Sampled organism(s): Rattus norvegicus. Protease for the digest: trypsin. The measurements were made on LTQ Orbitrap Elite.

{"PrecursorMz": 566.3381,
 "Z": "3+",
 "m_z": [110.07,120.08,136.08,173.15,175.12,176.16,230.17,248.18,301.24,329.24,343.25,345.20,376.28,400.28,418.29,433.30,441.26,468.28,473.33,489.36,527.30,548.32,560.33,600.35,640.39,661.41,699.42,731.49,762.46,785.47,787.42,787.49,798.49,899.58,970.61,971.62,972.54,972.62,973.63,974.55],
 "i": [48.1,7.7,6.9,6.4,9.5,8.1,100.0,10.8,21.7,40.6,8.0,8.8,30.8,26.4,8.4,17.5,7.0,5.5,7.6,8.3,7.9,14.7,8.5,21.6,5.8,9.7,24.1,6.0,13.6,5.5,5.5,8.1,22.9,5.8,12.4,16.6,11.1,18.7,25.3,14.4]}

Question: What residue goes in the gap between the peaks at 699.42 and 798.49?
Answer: The difference is 99.07, which corresponds to valine (V), residue mass 99.07.

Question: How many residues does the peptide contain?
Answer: 11 residues.

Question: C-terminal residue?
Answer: K (lysine).

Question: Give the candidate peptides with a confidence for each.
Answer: [+229.1629]-QLEVVHTLDGK[+229.1629]
Match probability: 0.95
Alternative assignments: none close

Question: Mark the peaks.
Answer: 110.07 (imm. H), 230.17 (tag ion), 376.28 (y1), 433.30 (y2), 441.26 (y6-H2O 2+), 468.28 (b6 2+), 548.32 (y3), 560.33 (precursor-H2O 3+), 600.35 (b3), 661.41 (y4), 699.42 (b4), 762.46 (y5), 798.49 (b5)

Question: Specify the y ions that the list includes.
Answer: y1, y2, y3, y4 and y5.